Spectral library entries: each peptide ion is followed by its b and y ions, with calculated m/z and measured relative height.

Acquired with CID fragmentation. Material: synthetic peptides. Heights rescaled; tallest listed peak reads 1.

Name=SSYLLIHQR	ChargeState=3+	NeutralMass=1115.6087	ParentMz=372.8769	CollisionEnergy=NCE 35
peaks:
[152.092, 0.01] y2(2+); [175.071, 0.11] b2; [175.119, 0.11] y1; [220.622, 0.01] y3(2+); [277.164, 0.03] y4(2+); [303.178, 0.01] y2;
[333.706, 0.04] y5(2+); [338.135, 0.01] b3; [390.248, 0.16] y6(2+); [407.727, 0.01] b7(2+); [440.236, 0.02] y3; [451.219, 0.01] b4;
[471.756, 1.00] b8(2+); [471.780, 1.00] y7(2+); [515.296, 0.09] y8(2+); [553.320, 0.02] y4; [564.303, 0.01] b5; [666.405, 0.01] y5;
[677.387, 0.01] b6; [779.489, 0.01] y6
END

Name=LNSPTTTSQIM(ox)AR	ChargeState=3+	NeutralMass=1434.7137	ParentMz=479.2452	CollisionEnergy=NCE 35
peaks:
[175.119, 0.07] y1; [197.099, 0.01] y3(2+); [228.134, 0.15] b2; [246.156, 0.20] y2; [253.641, 0.19] y4(2+); [315.166, 0.03] b3;
[317.671, 0.25] y5(2+); [361.187, 0.50] y6(2+); [393.191, 1.00] y3; [411.711, 0.34] y7(2+); [462.234, 0.21] y8(2+); [506.276, 0.91] y4;
[512.758, 0.04] y9(2+); [513.267, 0.67] b5; [561.285, 0.04] y10(2+); [604.801, 0.16] y11(2+); [614.314, 0.06] b6; [634.334, 0.42] y5;
[661.822, 0.04] y12(2+); [715.362, 0.05] b7; [721.366, 0.20] y6; [802.394, 0.05] b8; [822.414, 0.02] y7; [930.453, 0.04] b9
END

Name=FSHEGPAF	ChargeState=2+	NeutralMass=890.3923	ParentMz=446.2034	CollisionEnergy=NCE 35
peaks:
[166.086, 0.45] y1; [235.108, 0.01] b2; [237.123, 0.04] y2; [251.108, 0.01] b4(2+); [328.145, 0.02] b6(2+); [329.153, 0.01] y6(2+);
[334.176, 0.04] y3; [363.664, 0.49] b7(2+); [372.167, 0.06] b3; [372.669, 0.04] y7(2+); [391.198, 0.06] y4; [501.209, 0.07] b4;
[520.240, 0.03] y5; [558.231, 0.06] b5; [655.283, 0.05] b6; [657.299, 0.02] y6; [726.321, 1.00] b7; [744.331, 0.04] y7
END

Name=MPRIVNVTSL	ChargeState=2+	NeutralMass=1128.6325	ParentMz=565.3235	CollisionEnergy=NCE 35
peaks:
[219.134, 0.45] y2; [229.101, 0.01] b2; [299.181, 0.01] b5(2+); [320.182, 0.30] y3; [356.202, 0.02] b6(2+); [385.202, 0.06] b3;
[405.736, 0.07] b7(2+); [419.250, 0.07] y4; [451.277, 0.01] y8(2+); [456.260, 0.28] b8(2+); [498.286, 0.08] b4; [499.776, 0.89] b9(2+);
[499.803, 0.89] y9(2+); [533.293, 0.18] y5; [597.354, 0.33] b5; [632.361, 0.03] y6; [711.397, 0.20] b6; [745.445, 0.03] y7;
[810.465, 0.94] b7; [901.547, 0.02] y8; [911.513, 1.00] b8; [998.545, 0.13] b9; [998.599, 0.13] y9
END